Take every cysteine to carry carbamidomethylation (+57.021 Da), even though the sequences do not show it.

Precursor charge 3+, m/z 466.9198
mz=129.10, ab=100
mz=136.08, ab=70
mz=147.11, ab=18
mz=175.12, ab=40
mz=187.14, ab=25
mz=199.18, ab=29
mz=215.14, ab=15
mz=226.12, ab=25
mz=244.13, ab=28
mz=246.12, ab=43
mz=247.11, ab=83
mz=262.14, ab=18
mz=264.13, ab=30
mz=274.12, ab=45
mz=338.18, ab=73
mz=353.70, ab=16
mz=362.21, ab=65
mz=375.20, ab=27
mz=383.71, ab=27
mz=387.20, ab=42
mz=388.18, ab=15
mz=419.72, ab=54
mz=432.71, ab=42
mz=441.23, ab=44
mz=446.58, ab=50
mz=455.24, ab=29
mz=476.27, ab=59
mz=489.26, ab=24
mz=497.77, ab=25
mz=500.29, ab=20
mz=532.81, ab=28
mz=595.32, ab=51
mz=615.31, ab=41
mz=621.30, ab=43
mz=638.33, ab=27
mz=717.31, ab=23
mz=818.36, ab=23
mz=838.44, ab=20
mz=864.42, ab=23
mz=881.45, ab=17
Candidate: QYLLDK(carb)KEYR
Confidence in the match: 0.60
Also possible: QYLLDKK(carb)EYR (0.30)
Source protein: Gamma-crystallin S (CRYGS, P22914) | Position in protein: 149-158
Peak identities (first sequence):
immonium Y: 136.08
y1: 175.12
a2: 264.13
b2-18: 274.12
y2: 338.18
y5-17^2+: 375.20
y5^2+: 383.71
b3-18: 387.20
b3-17: 388.18
y6-17^2+: 432.71
y6^2+: 441.23
y7-17^2+: 489.26
y7^2+: 497.77
b4-18: 500.29
y4: 595.32
b5-18: 615.31
y6-17: 864.42
y6: 881.45

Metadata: The sample under study is from Homo sapiens. Recorded for this sample: material: lens fiber cells; extract: urea-insoluble fraction; lens region: outer nucleus. Enzyme: trypsin. Mass spectrometer Q Exactive, fragmentation HCD.